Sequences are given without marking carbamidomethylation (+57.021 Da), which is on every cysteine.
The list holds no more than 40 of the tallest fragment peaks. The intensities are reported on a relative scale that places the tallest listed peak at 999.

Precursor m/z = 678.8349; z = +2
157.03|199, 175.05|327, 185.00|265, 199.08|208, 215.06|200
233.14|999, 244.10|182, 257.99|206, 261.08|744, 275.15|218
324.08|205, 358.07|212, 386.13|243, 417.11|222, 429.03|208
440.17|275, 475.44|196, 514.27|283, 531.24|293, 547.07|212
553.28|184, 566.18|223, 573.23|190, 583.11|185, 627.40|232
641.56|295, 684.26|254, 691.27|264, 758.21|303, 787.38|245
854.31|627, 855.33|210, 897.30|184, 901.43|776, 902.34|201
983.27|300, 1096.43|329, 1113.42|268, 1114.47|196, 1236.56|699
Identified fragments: 275.15 [y2], 531.24 [y4], 691.27 [y5], 854.31 [y6], 983.27 [y7], 1096.43 [y8], 261.08 [b2], 257.99 [y2-17], 386.13 [y3-17], 514.27 [y4-17], 244.10 [b2-17], 233.14 [a2], 855.33 [y6 isotope]
Call: FLLEYCQQQK (prob. 0.99)
Chemical formula: C61H93N15O18S; Error: +0.6 ppm; Explained intensity: 41%; Cleavages seen: 6 of 9; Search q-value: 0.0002; Order not fixed by the main ion series: F1-L2, Q9-K10

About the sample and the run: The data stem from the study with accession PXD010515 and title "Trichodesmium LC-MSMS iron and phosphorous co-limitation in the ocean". Origin (species): Trichodesmium erythraeum IMS101. Sample conditions: strain: IMS101. Enzyme: trypsin. Mass spectrometer used: Orbitrap Fusion. Fragment m/z values are accurate only to about 0.5.